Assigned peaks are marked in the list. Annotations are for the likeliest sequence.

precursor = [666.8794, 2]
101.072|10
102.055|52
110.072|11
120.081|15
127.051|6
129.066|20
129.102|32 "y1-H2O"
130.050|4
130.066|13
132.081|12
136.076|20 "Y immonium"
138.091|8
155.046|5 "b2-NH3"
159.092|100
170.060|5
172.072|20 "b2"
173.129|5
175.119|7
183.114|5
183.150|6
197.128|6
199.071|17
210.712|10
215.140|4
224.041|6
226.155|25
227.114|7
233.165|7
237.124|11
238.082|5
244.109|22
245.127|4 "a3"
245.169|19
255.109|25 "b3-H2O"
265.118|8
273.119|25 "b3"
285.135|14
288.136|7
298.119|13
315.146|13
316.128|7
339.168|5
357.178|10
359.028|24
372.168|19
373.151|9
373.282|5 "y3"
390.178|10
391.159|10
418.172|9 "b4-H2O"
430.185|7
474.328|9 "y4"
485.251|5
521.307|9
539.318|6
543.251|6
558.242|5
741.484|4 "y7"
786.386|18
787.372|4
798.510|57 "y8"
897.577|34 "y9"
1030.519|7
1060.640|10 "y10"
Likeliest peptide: GNTYVGGPITLIK - 0.99
Molecular formula: C61H101N15O18; Theoretical neutral mass: 1331.7449 Da; Precursor mass error: -0.5 ppm; Share of listed intensity explained: 29%; Bond coverage: 7 of 12; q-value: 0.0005; Protein's organism: Bacillus subtilis; Residues the ladder does not order: G1-N2, G7-I9, L11-K13

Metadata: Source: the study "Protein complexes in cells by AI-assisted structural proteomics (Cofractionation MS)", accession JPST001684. The sample analysed here came from Bacillus subtilis subsp. subtilis str. 168. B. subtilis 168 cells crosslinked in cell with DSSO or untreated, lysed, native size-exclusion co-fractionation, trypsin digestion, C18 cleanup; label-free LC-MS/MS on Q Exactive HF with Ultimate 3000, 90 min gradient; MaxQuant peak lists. The sample: strain: 168. Enzyme used for proteolysis: trypsin.